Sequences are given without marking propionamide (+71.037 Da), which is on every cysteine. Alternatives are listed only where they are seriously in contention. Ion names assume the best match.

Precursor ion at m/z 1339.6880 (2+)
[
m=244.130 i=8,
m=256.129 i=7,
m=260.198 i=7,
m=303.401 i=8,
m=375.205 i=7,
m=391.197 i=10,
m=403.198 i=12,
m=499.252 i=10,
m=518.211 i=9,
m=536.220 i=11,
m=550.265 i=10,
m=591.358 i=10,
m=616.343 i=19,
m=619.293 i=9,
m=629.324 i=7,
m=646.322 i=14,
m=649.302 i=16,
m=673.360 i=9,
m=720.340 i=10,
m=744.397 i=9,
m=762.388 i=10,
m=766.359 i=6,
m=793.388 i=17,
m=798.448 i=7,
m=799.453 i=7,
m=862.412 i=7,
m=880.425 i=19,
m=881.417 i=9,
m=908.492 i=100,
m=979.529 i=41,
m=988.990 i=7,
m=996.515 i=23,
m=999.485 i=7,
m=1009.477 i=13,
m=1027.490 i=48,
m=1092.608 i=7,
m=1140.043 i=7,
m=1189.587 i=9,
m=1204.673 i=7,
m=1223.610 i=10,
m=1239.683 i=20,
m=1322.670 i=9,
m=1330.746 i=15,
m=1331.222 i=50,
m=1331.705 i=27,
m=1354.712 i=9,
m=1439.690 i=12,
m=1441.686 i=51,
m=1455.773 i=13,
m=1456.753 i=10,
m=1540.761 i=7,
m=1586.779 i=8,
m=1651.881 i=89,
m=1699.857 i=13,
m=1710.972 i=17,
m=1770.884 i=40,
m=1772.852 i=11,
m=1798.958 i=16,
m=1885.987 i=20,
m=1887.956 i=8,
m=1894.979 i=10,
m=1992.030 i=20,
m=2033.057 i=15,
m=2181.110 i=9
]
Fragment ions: 260.198 y2 +IK, 591.358 y5 +SMI, 908.492 y8 +PGY, 979.529 y9 +A, 1092.608 y10 +I, 1239.683 y11 +F, 1354.712 y12 +D, 1455.773 y13 +T, 1651.881 y15 +PV, 1798.958 y16 +F, 1885.987 y17 +S, 2033.057 y18 +F, 244.130 b2 +KD, 499.252 b5 +PSA, 646.322 b6 +F, 793.388 b7 +F, 880.425 b8 +S, 1027.490 b9 +F, 1223.610 b11 +PV, 1439.690 b13 +TD, 720.340 b13²⁺, 1586.779 b14 +F, 1699.857 b15 +I, 1770.884 b16 +A, 862.412 b8-H2O, 1009.477 b9-H2O, 256.129 int. PSA, 403.198 int. PSAF, 536.220 int. PGYSM, 550.265 int. PSAFF, 649.302 int. PGYSMI, 673.360 int. PVTDFI
ID: KDPSAFFSFPVTDFIAPGYSMIIK (99%)
Mods: none | Explained intensity: 60% | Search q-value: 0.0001 | From protein: Bromodomain-containing protein 7 (BRD7, Q9NPI1) | Residues: 150-173 | Organism: Homo sapiens | Residues the ladder does not order: K1-D2, P3-A5, P10-V11, P17-Y19, S20-I22, I23-K24

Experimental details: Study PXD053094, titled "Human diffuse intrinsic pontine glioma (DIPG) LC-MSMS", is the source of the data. The biological material was derived from Homo sapiens. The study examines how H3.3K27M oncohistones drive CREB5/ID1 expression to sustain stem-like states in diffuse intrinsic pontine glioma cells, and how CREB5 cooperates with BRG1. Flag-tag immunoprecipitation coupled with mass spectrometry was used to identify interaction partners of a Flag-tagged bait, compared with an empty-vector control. Sample conditions: material: anti-Flag immunoprecipitate from whole-cell lysate; extract: Flag affinity pull-down, SDS-PAGE gel bands. Proteolytic enzyme: trypsin. These are HCD spectra acquired on Q Exactive HF.